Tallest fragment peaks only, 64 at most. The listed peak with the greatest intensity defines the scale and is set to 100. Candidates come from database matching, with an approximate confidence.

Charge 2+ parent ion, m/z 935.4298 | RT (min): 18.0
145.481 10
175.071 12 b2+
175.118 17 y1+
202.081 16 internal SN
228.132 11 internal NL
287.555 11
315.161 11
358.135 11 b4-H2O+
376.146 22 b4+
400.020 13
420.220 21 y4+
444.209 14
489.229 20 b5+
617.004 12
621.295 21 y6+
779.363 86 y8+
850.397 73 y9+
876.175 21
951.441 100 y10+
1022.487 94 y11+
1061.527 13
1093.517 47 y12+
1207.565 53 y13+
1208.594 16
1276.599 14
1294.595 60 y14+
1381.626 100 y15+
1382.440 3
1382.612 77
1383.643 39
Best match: SSSNLSSNAATASASNASSR - secure
PTMs: none | Theoretical neutral mass: 1868.8460 Da | Share of listed intensity explained: 75% | Backbone bonds with an ion: 13 of 19 | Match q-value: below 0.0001 | Organism: Phaeodactylum tricornutum | Neutral mass: 1868.845 Da | Order taken from the database: S3-N4, S13-A14, S15-N16, A17-S19

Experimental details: The specimen is from Phaeodactylum tricornutum. The sample: material: cells. Enzymatic digestion was performed using trypsin. Spectrometer: Q Exactive Plus.